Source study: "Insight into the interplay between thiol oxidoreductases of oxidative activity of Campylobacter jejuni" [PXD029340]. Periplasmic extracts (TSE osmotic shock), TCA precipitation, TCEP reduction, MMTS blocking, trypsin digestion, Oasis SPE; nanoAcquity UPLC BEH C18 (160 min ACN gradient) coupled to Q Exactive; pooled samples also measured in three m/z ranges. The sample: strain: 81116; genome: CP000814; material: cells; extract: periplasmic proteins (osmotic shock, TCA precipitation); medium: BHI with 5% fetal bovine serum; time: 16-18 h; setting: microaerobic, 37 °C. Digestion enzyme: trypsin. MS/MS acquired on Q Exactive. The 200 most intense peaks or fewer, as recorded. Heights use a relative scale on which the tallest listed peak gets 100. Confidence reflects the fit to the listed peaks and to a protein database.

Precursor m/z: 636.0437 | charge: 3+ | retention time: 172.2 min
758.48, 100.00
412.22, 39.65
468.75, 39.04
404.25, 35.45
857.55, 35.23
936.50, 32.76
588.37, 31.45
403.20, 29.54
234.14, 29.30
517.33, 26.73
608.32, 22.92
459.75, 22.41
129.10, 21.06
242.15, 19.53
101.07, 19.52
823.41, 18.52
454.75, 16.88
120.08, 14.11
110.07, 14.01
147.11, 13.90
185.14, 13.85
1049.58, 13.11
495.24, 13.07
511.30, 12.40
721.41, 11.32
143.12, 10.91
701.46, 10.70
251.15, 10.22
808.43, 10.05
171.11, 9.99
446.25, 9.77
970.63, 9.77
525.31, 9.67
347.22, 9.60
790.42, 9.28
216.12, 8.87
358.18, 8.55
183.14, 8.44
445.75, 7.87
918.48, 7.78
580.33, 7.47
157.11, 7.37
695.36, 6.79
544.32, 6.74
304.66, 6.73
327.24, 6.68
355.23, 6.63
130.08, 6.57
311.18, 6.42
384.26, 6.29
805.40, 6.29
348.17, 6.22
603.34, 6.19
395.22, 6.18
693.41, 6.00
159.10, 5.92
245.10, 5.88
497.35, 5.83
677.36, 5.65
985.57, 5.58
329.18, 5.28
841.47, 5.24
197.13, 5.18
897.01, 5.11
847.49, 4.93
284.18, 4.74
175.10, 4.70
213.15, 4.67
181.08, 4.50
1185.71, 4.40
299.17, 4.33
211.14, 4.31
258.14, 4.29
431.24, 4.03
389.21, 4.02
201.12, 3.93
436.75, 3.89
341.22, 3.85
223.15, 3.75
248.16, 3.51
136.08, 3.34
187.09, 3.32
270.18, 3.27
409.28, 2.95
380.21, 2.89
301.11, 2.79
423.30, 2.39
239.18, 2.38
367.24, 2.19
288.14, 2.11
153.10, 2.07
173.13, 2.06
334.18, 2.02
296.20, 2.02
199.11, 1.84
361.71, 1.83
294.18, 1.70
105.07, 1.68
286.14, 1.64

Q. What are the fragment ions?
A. y(1) +K at 147.11 | y(2) +S at 234.14 | y(4) +GL at 404.25 | y(5) +L at 517.33 | y(6) +A at 588.37 | y(7) +L at 701.46 | y(8) +G at 758.48 | y(9) +V at 857.55 | y(10) +L at 970.63 | y(12) +SQ at 1185.71 | b(2) +LP at 211.14 | b(3) +M[Oxidation] at 358.18 | b(5) +IH at 608.32 | b(5)^2 at 304.66 | b(6) +L at 721.41 | b(7) +S at 808.43 | b(8) +Q at 936.50 | b(8)^2 at 468.75 | b(9) +L at 1049.58 | b(11)^2 +VG at 603.34 | b(3)-64 at 294.18 | b(5)-64 at 544.32 | b(7)-18 at 790.42 | b(8)-18 at 918.48 | b(8)-18^2 at 459.75 | a(5) at 580.33 | a(6) at 693.41 | GL-28 internal at 143.12 | GL internal at 171.11 | LS-28 internal at 173.13 | LS internal at 201.12 | QL internal at 242.15 | PM[Oxidation] internal at 245.10 | GLS internal at 258.14 | LVG internal at 270.18 | LSQ internal at 329.18 | QLV internal at 341.22 | GLAL internal at 355.23 | PM[Oxidation]IH internal at 495.24 | PM[Oxidation]IHLS internal at 695.36 | H immonium at 110.07

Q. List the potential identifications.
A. LPM[Oxidation]IHLSQLVGLALGLSK
Probability: 99%

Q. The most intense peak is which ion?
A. The peak at m/z 758.48 is y(8): the last 8 residues (GLALGLSK), charge 1+.

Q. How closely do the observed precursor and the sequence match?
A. The calculated m/z equals 636.0447; accordingly, the error equals -1.5 ppm.

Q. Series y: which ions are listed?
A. y1, y2, y4, y5, y6, y7, y8, y9, y10 and y12.